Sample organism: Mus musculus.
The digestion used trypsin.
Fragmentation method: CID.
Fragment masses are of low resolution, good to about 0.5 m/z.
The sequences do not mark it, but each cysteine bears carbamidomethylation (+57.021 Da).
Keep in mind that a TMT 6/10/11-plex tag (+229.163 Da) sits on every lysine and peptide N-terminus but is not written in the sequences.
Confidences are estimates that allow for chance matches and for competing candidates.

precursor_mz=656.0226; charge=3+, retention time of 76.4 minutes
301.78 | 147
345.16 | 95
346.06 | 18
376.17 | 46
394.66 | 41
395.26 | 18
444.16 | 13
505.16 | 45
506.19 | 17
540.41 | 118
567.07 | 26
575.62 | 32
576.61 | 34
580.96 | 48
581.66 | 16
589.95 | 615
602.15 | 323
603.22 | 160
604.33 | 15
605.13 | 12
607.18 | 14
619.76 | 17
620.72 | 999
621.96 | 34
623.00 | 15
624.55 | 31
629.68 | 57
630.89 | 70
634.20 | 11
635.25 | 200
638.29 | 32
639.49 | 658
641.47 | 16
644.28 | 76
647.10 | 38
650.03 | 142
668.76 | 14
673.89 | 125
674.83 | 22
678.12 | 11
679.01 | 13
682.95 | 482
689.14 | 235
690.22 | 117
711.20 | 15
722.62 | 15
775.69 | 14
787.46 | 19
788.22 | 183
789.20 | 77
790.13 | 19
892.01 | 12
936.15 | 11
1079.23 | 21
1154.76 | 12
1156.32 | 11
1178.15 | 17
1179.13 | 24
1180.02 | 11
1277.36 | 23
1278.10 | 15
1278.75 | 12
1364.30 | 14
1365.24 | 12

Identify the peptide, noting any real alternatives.
YLSGEENGVVSPEK
Chance of being right: 99%
Alternative assignments: nothing close

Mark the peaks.
301.78: y3^2
345.16: y4^2
376.17: y1
394.66: y5^2
505.16: y2
540.41: b8^2
589.95: b9^2
602.15: y3
603.22: y3 13C
639.49: b10^2
673.89: b11-18^2
682.95: b11^2
689.14: y4
690.22: y4 13C
788.22: y5
789.20: y5 13C
1079.23: b8
1277.36: b10

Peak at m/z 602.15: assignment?
The peak at m/z 602.15 is the ion y3, which here means the last 3 residues (PEK), charge 1+.

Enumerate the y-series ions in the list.
y1, y2, y3, y4 and y5.

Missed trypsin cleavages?
Missed sites: 0.